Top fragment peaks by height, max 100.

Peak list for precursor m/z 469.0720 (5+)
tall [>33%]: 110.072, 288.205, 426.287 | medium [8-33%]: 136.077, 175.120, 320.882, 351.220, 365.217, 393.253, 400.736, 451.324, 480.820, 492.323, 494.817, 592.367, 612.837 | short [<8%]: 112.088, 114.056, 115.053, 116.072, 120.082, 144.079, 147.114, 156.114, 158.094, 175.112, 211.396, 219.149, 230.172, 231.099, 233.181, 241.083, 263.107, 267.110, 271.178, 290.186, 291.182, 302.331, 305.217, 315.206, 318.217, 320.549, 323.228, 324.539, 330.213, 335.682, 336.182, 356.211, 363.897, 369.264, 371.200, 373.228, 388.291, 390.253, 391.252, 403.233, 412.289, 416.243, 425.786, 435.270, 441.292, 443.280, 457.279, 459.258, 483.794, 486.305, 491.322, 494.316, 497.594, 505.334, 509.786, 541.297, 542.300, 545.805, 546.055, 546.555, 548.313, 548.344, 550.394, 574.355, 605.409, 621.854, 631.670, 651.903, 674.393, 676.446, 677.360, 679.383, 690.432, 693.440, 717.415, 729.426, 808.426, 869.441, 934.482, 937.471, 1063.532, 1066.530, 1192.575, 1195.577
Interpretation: (tmtpro)-K(tmtpro)NHEEEMK(tmtpro)DLR - near certain, 99%
Modified residues: a TMTpro tag on the N-terminus, a TMTpro tag on K1 and a TMTpro tag on K8
Share of listed intensity explained: 52%
Bond coverage: 9 of 10
Protein match: Keratin, type I cytoskeletal 10 (KRT10, P13645)
Location: 285-295
Measured neutral mass: 2340.324 Da
Residues whose order the peaks leave open: M7-K8
Marked peaks: 110.072 (immonium H); 288.205 (y2); 426.287 (b2²⁺); 175.120 (y1); 494.817 (b3²⁺); 612.837 (y7²⁺); 416.243 (b5³⁺); 373.228 (b4³⁺); 677.360 (y8²⁺); 369.264 (b1²⁺); 330.213 (b3³⁺); 271.178 (y2-NH3); 305.217 (cleaved tag); 808.426 (EMK(tmtpro)D internal); 486.305 (b3-NH3²⁺); 679.383 (b6-H2O²⁺); 548.313 (y6²⁺); 158.094 (y1-NH3); 403.233 (y3); 459.258 (b6³⁺); 548.344 (K(tmtpro)D internal); 483.794 (y5²⁺); 497.594 (y9³⁺); 112.088 (immonium R-NH3); 267.110 (HE internal)

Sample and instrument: In terms of species, the sample is from Mus musculus. Sample details: material: whole brain. For digestion, trypsin was used. The spectra come from Q Exactive HF-X, and fragmentation was by HCD.